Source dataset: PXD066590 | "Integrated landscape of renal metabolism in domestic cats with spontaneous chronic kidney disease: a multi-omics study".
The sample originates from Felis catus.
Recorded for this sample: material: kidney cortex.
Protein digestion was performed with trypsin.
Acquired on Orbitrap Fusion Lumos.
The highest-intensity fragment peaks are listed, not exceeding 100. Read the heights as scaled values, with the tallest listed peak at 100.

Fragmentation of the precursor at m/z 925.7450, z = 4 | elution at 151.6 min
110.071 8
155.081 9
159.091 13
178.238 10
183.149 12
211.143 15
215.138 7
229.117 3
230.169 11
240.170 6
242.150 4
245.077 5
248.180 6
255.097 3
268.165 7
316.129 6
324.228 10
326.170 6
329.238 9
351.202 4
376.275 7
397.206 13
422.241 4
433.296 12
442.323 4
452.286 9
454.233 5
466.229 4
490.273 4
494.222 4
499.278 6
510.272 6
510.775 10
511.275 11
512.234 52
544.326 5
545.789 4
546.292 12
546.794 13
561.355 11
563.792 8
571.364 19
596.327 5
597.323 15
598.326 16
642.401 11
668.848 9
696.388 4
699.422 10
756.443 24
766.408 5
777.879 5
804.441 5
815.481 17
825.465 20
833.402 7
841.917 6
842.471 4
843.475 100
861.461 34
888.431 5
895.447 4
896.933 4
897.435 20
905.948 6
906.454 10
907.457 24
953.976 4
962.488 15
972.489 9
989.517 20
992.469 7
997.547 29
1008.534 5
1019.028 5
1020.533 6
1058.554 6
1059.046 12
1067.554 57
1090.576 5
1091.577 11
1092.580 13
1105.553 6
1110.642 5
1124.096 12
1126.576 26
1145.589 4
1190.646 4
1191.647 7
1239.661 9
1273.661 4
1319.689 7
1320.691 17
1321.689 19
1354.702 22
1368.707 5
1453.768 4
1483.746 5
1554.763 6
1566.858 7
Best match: [+229.1629]-VLEAGGSPGLEDVLPLLQQADELHQGNEQGK[+229.1629]
How sure: 99%
Could also be: n/a
Modifications: a TMT 6/10/11-plex tag on the N-terminus and a TMT 6/10/11-plex tag on K31
Elemental formula: C155[13C]8H265N41[15N]2O54
Mass error: -0.3 ppm
Cleavages seen: 25 of 30
Precursor neutral mass: 3698.951 Da
Peaks accounted for:
* 843.475 = b7
* 1067.554 = y17++
* 512.234 = int PGLED
* 861.461 = y6
* 997.547 = b9
* 1126.576 = y8
* 756.443 = b6
* 1354.702 = b12
* 825.465 = b7-H2O
* 989.517 = y7
* 897.435 = y14-NH3++
* 571.364 = b3
* 815.481 = a7
* 211.143 = int LP
* 962.488 = y15++
* 397.206 = int PGLE
* 183.149 = int LP-CO
* 1059.046 = y17-NH3++
* 433.296 = y2
* 1124.096 = y18++
* 561.355 = y3
* 230.169 = cleaved tag
* 642.401 = b4
* 324.228 = int LPL
* 699.422 = b5
* 906.454 = y14++ M+1
* 452.286 = int PLLQ
* 155.081 = int PG
* 329.238 = b1
* 972.489 = y7-NH3
* 563.792 = y8++
* 110.071 = immonium H
* 376.275 = y1
* 1566.858 = b14
* 268.165 = int PGL
* 833.402 = y13-NH3++
* 841.917 = y13++
* 1058.554 = y17-H2O++
* 1554.763 = y12
* 905.948 = y14++
* 1019.028 = y16++
* 1110.642 = b10
* 1368.707 = y10
* 245.077 = int ED
* 777.879 = y12++
* 804.441 = y5
* 544.326 = y3-NH3
* 442.323 = b2
* 1453.768 = b13
* 896.933 = y14-H2O++
* 953.976 = y15-NH3++
* 242.150 = int LQ